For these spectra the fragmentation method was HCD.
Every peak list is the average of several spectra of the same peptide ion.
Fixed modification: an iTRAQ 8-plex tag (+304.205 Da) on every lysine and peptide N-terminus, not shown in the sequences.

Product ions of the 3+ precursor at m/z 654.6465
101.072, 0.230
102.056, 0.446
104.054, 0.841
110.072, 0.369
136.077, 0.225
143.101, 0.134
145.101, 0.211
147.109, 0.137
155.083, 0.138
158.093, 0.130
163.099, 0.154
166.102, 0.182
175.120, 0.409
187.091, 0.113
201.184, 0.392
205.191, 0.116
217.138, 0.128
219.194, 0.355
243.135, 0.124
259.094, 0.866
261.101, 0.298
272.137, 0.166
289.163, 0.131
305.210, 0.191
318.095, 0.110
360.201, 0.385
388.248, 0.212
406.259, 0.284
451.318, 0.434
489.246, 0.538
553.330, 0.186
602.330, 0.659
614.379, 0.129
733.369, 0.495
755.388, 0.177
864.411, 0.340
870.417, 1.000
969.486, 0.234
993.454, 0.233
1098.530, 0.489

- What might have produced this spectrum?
  TFSDDVEMMLEANR
ID confidence: firm

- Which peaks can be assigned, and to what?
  {"y1": 175.120, "y2": 289.163, "y3": 360.201, "y4": 489.246, "y5": 602.330, "y6": 733.369, "y7": 864.411, "y8": 993.454, "b1": 406.259, "b2": 553.330, "b4": 755.388, "b5": 870.417, "b6": 969.486, "b7": 1098.530, "y1-17": 158.093, "y2-17": 272.137, "internal-LE": 243.135, "internal-SDD": 318.095, "imm E": 102.056, "imm M": 104.054, "cleaved tag": 305.210}

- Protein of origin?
  Argininosuccinate synthase (argG, P0A6E4), residues 253 to 266.

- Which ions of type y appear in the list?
  y1, y2, y3, y4, y5, y6, y7 and y8.